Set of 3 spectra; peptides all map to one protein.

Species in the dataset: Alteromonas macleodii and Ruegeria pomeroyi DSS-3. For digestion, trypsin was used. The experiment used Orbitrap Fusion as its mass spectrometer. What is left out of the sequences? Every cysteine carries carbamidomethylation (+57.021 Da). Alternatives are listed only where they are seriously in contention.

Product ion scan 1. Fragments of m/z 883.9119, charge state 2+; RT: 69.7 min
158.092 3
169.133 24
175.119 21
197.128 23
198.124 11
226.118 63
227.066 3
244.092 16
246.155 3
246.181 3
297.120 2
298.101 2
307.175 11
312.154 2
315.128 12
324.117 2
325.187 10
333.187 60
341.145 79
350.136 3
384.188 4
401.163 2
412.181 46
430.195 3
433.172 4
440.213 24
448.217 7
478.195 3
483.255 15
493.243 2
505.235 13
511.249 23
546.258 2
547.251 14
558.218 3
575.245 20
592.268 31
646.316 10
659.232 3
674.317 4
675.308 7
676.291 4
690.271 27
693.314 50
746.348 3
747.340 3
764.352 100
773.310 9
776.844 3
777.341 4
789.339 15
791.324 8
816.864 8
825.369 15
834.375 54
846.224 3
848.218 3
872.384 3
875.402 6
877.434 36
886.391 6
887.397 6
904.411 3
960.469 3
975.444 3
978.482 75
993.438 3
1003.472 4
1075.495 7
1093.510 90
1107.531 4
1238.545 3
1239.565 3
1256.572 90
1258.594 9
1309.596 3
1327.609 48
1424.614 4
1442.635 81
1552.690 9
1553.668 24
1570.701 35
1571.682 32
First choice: VPQDAYDTIATSGDSAR [confident]
Identified fragments: 175.119: y1; 246.155: y2; 333.187: y3; 448.217: y4; 505.235: y5; 592.268: y6; 693.314: y7; 764.352: y8; 877.434: y9; 978.482: y10; 1093.510: y11; 1256.572: y12; 1327.609: y13; 1442.635: y14; 1570.701: y15; 834.375: y16++; 197.128: b2; 325.187: b3; 440.213: b4; 511.249: b5; 674.317: b6; 789.339: b7; 1003.472: b9; 158.092: y1-NH3; 575.245: y6-NH3; 675.308: y7-H2O; 676.291: y7-NH3; 746.348: y8-H2O; 960.469: y10-H2O; 1075.495: y11-H2O; 1309.596: y13-H2O; 1424.614: y14-H2O; 1552.690: y15-H2O; 1553.668: y15-NH3; 776.844: y15-H2O++; 777.341: y15-NH3++; 825.369: y16-H2O++; 307.175: b3-H2O; 493.243: b5-H2O; 872.384: b8-H2O; 169.133: a2; 483.255: a5; 646.316: a6; 875.402: precursor-NH3++; 198.124: internal PQ-CO; 226.118: internal PQ; 244.092: internal QD; 315.128: internal QDA; 341.145: internal PQD; 350.136: internal DAY; 412.181: internal PQDA; 478.195: internal QDAY; 690.271: internal PQDAYD

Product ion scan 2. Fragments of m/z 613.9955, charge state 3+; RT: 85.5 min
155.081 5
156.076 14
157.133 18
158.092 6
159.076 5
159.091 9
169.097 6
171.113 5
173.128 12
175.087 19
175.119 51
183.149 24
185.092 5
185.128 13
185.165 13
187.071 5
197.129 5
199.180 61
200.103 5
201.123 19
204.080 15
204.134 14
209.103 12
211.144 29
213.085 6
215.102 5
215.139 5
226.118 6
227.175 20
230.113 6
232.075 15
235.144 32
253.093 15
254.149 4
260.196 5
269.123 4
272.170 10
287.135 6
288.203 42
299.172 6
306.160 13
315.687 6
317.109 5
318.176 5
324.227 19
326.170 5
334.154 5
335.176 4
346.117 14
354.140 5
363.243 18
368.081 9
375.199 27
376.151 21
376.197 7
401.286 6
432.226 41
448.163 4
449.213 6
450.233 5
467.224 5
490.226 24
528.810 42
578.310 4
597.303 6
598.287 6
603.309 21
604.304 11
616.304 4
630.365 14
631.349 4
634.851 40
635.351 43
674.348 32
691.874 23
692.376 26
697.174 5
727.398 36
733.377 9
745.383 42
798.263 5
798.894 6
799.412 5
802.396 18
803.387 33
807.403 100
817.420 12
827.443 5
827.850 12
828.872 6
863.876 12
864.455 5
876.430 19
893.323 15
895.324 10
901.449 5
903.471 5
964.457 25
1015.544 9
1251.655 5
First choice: LLCANPDIVVDRGEIR [confident]
Identified fragments: 175.119: y1; 288.203: y2; 630.365: y5; 315.687: y5++; 745.383: y6; 528.810: y9++; 634.851: y11++; 691.874: y12++; 727.398: y13++; 807.403: y14++; 227.175: b2; 158.092: y1-NH3; 827.443: y7-NH3; 1251.655: y11-NH3; 798.894: y14-NH3++; 199.180: a2; 326.170: internal PDI; 346.117: internal CAN; 635.351: y11++ 13C; 692.376: y12++ 13C
Looks chimeric with: QAVTSAGMGCMAALDAER [z=3] - 200.103: b2; 299.172: b3; 375.199: y3; 490.226: y4; 603.309: y5; 674.348: y6

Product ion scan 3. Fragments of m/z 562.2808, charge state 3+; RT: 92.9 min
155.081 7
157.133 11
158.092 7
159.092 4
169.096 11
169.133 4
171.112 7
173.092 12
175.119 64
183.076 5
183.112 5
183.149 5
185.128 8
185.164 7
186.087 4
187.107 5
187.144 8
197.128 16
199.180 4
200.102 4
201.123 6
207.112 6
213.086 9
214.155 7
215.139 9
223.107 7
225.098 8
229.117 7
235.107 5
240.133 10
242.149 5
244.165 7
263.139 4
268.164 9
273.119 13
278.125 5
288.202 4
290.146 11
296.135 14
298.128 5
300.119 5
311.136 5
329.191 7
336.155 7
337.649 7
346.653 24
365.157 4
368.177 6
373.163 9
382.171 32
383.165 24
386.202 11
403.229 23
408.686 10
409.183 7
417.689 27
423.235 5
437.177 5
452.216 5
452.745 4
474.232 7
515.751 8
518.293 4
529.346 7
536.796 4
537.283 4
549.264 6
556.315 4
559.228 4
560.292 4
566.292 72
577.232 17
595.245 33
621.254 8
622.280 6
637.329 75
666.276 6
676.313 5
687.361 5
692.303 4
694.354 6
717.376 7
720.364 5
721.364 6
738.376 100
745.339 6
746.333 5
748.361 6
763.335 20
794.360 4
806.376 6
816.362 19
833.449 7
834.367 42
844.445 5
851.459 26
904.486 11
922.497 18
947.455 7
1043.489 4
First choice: TGHSPDPAALTAYLDR [confident]
Identified fragments: 175.119: y1; 290.146: y2; 403.229: y3; 566.292: y4; 637.329: y5; 738.376: y6; 851.459: y7; 922.497: y8; 296.135: b3; 383.165: b4; 595.245: b6; 298.128: b6++; 692.303: b7; 346.653: b7++; 763.335: b8; 382.171: b8++; 834.367: b9; 417.689: b9++; 947.455: b10; 474.232: b10++; 158.092: y1-NH3; 273.119: y2-NH3; 386.202: y3-NH3; 549.264: y4-NH3; 720.364: y6-H2O; 833.449: y7-H2O; 904.486: y8-H2O; 452.745: y8-H2O++; 536.796: y10-H2O++; 537.283: y10-NH3++; 278.125: b3-H2O; 365.157: b4-H2O; 577.232: b6-H2O; 337.649: b7-H2O++; 373.163: b8-H2O++; 816.362: b9-H2O; 408.686: b9-H2O++; 515.751: b11-H2O++; 806.376: a9; 155.081: internal TA-H2O; 157.133: internal AL-CO; 169.096: internal PA; 173.092: internal TA; 185.128: internal AL; 187.144: internal LT-CO; 197.128: internal LT-H2O; 201.123: internal LD-CO; 207.112: internal AY-CO; 213.086: internal PD; 215.139: internal LT; 225.098: internal HS; 229.117: internal LD; 235.107: internal AY; 240.133: internal PAA; 300.119: internal SPD; 336.155: internal TAY; 437.177: internal HSPD; 452.216: internal PDPAA

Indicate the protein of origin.
HAD-superfamily subfamily IIA hydrolase, TIGR01459 (SPO3151, Q5LNQ2, Ruegeria pomeroyi).

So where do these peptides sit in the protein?
VPQDAYDTIATSGDSAR (72-88), LLCANPDIVVDRGEIR (165-180), TGHSPDPAALTAYLDR (263-278).

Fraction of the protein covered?
49 of 291 residues, which is 17%.